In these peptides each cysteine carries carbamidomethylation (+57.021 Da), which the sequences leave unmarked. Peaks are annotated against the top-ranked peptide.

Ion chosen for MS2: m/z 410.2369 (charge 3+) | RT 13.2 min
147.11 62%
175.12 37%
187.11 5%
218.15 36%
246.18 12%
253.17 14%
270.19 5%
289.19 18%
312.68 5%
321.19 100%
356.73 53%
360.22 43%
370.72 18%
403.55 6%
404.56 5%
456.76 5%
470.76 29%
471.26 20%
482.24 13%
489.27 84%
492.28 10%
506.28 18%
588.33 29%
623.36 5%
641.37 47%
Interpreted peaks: {"y1": 147.11, "y2": 218.15, "b2-NH3": 253.17, "b2": 270.19, "y3": 289.19, "b5-NH3++": 312.68, "b5++": 321.19, "y4": 360.22, "b6++": 370.72, "precursor-NH3+++": 404.56, "b8++": 470.76, "y5-H2O": 471.26, "y5": 489.27, "b9++": 506.28, "y6": 588.33, "b5-H2O": 623.36, "b5": 641.37}
Top candidate: IRKQDVEAAAK
Confidence in the match: almost certain, 99%
Mods: none | Formula: C52H93N17O17 | Calculated mass: 1227.6935 Da | Precursor mass error: -3.8 ppm | Matched intensity: 79% | Backbone bonds with an ion: 7 of 10 | Precursor neutral mass: 1227.689 Da

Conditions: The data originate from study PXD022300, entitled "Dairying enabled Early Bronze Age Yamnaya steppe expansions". Experimental condition: organism: Homo sapiens; material: dental calculus (ancient). The protease used was trypsin. Acquisition instrument: Q Exactive HF.